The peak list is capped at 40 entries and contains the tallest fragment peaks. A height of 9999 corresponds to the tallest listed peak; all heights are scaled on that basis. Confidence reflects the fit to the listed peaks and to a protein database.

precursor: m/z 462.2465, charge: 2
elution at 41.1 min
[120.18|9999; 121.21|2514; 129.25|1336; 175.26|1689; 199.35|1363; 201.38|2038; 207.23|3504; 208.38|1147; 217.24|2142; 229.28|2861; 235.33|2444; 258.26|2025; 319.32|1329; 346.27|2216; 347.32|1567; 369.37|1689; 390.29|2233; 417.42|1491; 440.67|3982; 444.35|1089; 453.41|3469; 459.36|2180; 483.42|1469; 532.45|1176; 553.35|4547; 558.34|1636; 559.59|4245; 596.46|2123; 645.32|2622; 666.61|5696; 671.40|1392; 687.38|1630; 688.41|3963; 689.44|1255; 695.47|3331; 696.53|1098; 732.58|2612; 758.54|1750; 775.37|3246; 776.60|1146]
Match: SGLLYAGDK
Assignment confidence: probable, 90%
Next best: -
PTMs: none
Elemental formula: C41H66N10O14
Monoisotopic mass: 922.4760 Da
Bond coverage: 4 of 8
Neutral mass: 922.478 Da
Order not shown by the fragments: S1-L3, G7-K9
Peaks accounted for:
319.32	y3 +GDK
390.29	y4 +A
553.35	y5 +Y
666.61	y6 +L
258.26	b3 +SGL
129.25	y1-H2O
453.41	precursor-H2O++

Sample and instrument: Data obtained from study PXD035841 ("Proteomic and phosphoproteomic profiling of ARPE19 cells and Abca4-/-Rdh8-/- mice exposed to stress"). Organisms in this study: Homo sapiens and Mus musculus. Experimental condition: genotype: Abca4-/-Rdh8-/- double knockout; material: retina. Proteolysis was carried out with trypsin. Run on Orbitrap Fusion Lumos, fragmented with HCD. Expect fragment mass errors of up to 0.5 m/z.